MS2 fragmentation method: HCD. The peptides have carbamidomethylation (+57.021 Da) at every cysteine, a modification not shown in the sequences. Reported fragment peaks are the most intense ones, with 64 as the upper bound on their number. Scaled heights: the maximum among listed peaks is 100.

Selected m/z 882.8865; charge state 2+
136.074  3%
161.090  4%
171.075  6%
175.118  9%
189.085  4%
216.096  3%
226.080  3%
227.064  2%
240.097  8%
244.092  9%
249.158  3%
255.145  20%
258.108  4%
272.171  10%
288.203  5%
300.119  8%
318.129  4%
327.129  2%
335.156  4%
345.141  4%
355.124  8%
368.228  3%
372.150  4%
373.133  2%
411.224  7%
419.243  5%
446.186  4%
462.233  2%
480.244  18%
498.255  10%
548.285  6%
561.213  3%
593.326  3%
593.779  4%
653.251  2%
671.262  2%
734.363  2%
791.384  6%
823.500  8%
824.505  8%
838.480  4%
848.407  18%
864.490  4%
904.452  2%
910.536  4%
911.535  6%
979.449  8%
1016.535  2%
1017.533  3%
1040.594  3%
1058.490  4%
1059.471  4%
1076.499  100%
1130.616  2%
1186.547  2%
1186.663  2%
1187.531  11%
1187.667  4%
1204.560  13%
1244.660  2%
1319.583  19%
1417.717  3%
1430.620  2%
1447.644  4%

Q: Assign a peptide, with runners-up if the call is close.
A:
* TSEQDQPMGGWEMIR | 99%

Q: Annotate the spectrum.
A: y1 +R = 175.118, y2 +I = 288.203, y3 +M = 419.243, y4 +E = 548.285, y5 +W = 734.363, y6 +G = 791.384, y7 +G = 848.407, y8 +M = 979.449, y9 +P = 1076.499, y10 +Q = 1204.560, y11 +D = 1319.583, y12 +Q = 1447.644, b2 +TS = 189.085, b3 +E = 318.129, b4 +Q = 446.186, b5 +D = 561.213, y9-H2O = 1058.490, y9-NH3 = 1059.471, y10-H2O = 1186.547, y10-NH3 = 1187.531, y10-H2O(2+) = 593.779, y12-NH3 = 1430.620, b2-H2O = 171.075, b3-H2O = 300.119, b6-H2O = 671.262, a2 = 161.090, internal-QD-CO = 216.096, internal-EQ-H2O = 240.097, internal-QD = 244.092, internal-EQ = 258.108, internal-SEQ-H2O = 327.129, internal-SEQ = 345.141, internal-EQD-H2O = 355.124, internal-QDQ = 372.150, internal-EQD = 373.133

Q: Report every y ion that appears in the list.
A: y1, y2, y3, y4, y5, y6, y7, y8, y9, y10, y11 and y12.

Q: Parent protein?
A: Lamin-B1 (LMNB1, P20700), residues 459 to 473.

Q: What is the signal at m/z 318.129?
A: It is b3 at m/z 318.129: the first 3 residues (TSE), charge 1+.